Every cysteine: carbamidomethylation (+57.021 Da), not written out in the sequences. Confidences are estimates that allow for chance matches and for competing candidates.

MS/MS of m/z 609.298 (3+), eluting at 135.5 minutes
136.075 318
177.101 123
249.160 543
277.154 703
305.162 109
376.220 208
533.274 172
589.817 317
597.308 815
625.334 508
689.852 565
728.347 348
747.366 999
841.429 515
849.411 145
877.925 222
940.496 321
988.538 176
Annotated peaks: y9++ (533.274), y10++ +L (589.817), y11++ +A (625.334), y12++ +E (689.852), y13++ +D (747.366), y15++ +GF (849.411), y16++ +G (877.925), Y immonium (136.075)
First choice: AGGFDEALQGYTGEVRR
Confidence: good
Modified residues: none | Theoretical neutral mass: 1824.8755 Da | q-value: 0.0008 | Protein's organism: Pseudomonas putida

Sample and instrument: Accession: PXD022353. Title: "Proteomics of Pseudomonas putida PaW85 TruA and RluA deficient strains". The sample was obtained from Pseudomonas putida KT2440. Conditions of this sample: strain: PaW85 (KT2440 isogenic); material: whole cells; genotype: rluA deletion; medium: M9 glucose + casamino acids; time: mid-log phase. Enzyme: trypsin. Measurements were performed with LTQ Orbitrap XL as the instrument.